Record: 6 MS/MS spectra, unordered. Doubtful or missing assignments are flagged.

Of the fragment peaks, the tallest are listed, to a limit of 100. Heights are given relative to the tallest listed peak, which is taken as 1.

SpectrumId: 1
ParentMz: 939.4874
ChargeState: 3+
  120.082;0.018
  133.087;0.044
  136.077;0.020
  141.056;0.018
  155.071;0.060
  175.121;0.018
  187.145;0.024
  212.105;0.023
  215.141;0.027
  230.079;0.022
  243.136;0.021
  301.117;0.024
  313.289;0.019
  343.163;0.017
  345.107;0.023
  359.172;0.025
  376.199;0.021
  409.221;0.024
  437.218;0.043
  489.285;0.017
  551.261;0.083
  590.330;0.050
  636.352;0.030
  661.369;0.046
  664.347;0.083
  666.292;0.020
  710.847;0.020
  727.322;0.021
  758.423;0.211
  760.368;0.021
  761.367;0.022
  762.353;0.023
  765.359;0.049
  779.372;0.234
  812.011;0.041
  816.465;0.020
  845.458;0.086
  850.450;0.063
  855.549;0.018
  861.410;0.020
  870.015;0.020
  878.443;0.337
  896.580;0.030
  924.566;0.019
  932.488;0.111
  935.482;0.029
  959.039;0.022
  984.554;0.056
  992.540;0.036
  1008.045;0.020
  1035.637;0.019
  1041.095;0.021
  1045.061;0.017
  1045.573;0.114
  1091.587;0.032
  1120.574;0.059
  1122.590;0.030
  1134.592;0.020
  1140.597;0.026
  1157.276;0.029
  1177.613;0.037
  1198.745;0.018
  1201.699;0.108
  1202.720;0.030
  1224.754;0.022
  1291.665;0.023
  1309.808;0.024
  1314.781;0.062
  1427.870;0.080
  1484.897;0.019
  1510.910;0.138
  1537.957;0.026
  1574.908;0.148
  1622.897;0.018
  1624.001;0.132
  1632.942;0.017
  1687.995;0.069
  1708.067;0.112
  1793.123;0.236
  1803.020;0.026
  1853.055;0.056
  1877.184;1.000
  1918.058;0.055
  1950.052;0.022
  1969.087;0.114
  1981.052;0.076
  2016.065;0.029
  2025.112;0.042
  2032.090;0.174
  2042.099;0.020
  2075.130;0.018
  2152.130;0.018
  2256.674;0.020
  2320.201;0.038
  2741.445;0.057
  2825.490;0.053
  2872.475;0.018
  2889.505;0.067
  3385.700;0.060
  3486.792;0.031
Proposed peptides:
1) AELM(+15.99)QALWRTLRNPADSISHVAYR at M+2 [60%]
Fragment ions: 932.49 y8, 845.46 y7, 551.26 y10-NH3²⁺, 850.45 y15²⁺, 1177.61 y20²⁺, 409.22 y3, 2042.10 y17, 136.08 Y immonium, 2152.13 b19-H2O, 175.12 y1

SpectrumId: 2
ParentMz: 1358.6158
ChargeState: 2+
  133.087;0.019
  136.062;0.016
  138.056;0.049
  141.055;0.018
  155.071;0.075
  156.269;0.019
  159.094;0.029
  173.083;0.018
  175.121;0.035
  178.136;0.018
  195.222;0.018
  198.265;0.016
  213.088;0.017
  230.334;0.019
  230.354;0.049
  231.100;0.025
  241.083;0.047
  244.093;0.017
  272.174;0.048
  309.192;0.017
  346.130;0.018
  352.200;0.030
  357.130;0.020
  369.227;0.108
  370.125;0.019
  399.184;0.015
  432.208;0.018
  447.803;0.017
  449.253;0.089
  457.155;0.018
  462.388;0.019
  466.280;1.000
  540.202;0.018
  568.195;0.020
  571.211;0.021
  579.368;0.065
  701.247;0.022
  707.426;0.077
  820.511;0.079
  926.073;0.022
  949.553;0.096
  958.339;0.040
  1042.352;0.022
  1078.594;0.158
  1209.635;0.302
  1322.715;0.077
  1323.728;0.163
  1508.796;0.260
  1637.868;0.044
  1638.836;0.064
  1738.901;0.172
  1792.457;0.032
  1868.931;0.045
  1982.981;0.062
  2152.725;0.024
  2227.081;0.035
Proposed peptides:
1) EEETDENETEWLMEEIQLPPPR at M+2 [99%]
Fragment ions: 466.28 y4, 1209.64 y10, 1508.80 y12, 1738.90 y14, 1323.73 y11 13C, 1078.59 y9, 369.23 y3, 949.55 y8, 449.25 y4-NH3, 820.51 y7, 707.43 y6, 1322.72 y11, 579.37 y5, 272.17 y2, 241.08 b2-H2O, 1637.87 y13, 958.34 b8-H2O, 175.12 y1, 352.20 y3-NH3, 159.09 W immonium, 231.10 a2, 370.13 b3-H2O, 346.13 internal-ETD, 244.09 internal-EN

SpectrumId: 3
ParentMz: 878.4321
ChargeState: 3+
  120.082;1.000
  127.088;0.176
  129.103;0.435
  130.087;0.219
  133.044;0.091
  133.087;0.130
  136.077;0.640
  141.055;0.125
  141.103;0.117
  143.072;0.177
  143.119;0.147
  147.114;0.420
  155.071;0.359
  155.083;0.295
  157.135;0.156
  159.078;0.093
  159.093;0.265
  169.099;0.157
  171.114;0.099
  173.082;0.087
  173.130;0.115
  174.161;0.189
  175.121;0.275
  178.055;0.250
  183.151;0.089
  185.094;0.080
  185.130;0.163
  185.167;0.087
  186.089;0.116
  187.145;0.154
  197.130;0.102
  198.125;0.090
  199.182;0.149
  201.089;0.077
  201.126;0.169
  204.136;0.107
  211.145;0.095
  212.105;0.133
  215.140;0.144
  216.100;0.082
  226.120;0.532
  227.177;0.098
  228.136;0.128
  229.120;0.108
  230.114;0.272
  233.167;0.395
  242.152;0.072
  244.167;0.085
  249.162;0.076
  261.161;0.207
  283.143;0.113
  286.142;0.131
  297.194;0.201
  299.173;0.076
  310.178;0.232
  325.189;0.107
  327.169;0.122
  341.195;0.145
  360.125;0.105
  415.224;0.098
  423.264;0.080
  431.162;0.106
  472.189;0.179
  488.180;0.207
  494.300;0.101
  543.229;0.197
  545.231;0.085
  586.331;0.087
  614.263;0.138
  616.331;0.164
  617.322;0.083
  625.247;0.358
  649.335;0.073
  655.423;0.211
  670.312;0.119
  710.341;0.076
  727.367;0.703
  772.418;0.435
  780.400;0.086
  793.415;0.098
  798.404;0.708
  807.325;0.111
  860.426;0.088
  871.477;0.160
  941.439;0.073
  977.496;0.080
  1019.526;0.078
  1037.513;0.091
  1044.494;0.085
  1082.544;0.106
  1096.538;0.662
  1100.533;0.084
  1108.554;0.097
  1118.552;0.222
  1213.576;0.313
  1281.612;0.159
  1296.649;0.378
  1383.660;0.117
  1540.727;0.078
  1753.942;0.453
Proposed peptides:
1) M(+15.99)AKAAAIGIDLGTTYSC(+57.02)VGVFQHGK and a sodium ion in place of a proton (+21.982 Da), position not fixed by the fragments [40%]
Fragment ions: 120.08 F immonium, 136.08 Y immonium, 129.10 y1-H2O, 772.42 y7, 147.11 y1, 155.08 b2-CH4SO, 1118.55 y10, 130.09 y1-NH3, 616.33 y5, 871.48 y8, 1281.61 y11, 341.20 y3, 204.14 y2, 1108.55 y21²⁺, 1037.51 y19²⁺, 133.04 C(cam) immonium, 1100.53 y10-H2O, 617.32 b13-H2O²⁺, 1540.73 y14, 242.15 internal-AIG

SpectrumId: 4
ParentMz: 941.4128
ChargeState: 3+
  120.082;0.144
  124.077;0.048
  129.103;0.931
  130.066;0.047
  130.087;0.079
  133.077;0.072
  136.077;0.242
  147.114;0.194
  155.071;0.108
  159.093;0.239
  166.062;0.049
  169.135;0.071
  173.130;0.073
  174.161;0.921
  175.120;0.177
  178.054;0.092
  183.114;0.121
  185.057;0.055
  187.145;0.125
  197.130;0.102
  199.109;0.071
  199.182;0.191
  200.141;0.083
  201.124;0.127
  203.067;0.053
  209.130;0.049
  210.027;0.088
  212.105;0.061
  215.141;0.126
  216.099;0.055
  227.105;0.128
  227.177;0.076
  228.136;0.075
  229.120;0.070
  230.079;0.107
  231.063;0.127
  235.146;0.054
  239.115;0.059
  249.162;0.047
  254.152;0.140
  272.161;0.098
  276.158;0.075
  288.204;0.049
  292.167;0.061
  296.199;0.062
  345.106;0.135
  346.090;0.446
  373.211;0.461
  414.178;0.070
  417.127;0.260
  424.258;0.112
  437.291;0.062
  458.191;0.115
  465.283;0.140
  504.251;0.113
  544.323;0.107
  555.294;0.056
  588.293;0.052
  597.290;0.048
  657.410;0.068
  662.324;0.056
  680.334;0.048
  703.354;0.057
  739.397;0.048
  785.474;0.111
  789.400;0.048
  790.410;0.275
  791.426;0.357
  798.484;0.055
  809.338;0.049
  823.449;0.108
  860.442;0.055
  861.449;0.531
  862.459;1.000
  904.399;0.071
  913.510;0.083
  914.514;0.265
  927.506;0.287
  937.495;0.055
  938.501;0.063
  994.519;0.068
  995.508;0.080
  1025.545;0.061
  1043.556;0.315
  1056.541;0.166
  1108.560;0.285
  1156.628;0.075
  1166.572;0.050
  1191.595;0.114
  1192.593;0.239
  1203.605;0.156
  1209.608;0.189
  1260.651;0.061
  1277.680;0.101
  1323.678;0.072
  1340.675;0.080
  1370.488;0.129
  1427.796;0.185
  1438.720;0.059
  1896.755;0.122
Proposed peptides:
1) DDDAC(+57.02)KTEDSDDIHFEPVVQMPEK at M+2 [90%]
Fragment ions: 129.10 y1-H2O, 373.21 y3, 346.09 b3, 927.51 y8, 417.13 b4, 147.11 y1, 1056.54 y9, 1203.61 y10, 120.08 F immonium, 231.06 b2, 504.25 y4, 1340.68 y11, 130.09 y1-NH3, 276.16 y2, 662.32 y11-NH3²⁺, 203.07 a2, 130.07 y2-NH3²⁺

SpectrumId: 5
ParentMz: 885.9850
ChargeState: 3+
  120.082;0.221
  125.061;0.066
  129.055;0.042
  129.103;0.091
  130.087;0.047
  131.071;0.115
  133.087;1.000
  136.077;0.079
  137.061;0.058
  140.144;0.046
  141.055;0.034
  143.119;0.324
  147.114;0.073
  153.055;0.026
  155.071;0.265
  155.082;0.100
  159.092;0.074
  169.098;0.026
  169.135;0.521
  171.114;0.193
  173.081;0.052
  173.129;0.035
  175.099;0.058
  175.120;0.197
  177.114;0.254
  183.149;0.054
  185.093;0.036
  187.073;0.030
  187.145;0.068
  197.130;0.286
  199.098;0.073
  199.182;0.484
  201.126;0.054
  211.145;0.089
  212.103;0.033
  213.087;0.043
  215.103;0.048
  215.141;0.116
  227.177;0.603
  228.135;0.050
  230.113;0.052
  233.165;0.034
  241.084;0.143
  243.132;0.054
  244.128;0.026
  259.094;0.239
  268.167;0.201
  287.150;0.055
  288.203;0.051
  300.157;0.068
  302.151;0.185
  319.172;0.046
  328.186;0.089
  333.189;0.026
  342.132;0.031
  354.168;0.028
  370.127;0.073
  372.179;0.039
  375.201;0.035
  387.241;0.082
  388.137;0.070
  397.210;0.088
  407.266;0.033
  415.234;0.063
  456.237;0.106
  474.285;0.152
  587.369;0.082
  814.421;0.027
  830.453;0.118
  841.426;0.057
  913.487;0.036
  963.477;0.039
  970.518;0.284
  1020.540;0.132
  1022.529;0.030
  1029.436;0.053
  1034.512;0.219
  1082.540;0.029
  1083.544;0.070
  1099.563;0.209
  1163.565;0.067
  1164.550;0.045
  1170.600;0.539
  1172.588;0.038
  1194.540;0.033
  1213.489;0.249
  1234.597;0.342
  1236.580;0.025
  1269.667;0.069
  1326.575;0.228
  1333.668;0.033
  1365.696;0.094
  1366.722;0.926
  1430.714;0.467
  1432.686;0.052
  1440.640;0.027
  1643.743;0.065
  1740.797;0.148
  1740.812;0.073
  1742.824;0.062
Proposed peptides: unknown

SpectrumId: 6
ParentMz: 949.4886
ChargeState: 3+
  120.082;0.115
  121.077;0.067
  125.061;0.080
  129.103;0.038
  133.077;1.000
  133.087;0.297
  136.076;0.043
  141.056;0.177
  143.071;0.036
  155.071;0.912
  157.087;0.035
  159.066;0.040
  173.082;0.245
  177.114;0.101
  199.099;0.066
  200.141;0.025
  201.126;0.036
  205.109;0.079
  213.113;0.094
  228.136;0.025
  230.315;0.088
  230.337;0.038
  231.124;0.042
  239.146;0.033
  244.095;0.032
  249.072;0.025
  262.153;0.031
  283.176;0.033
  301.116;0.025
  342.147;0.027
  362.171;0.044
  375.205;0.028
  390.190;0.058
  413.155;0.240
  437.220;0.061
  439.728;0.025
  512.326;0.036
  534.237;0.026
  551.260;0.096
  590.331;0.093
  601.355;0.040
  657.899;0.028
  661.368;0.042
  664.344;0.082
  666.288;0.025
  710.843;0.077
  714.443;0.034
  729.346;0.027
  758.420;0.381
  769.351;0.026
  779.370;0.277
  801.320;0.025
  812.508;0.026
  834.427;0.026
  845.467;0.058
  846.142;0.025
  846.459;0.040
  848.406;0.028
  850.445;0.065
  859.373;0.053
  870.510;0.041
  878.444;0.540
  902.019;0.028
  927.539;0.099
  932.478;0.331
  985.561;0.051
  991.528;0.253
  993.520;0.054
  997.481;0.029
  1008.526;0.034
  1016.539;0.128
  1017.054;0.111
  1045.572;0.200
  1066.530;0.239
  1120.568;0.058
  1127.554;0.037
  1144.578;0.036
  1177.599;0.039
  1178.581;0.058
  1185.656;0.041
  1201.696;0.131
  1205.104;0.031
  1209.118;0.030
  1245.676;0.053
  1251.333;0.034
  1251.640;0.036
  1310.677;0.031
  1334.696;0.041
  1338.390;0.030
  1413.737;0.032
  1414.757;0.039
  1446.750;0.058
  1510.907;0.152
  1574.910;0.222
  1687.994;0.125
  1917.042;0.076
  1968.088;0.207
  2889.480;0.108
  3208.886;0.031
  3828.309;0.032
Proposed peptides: not identified

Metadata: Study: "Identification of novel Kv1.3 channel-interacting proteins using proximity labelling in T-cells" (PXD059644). The material is from Homo sapiens. The proteins were cleaved with trypsin. Which instrument? Q Exactive. Charge deconvolution was applied to those fragments whose charge was readable.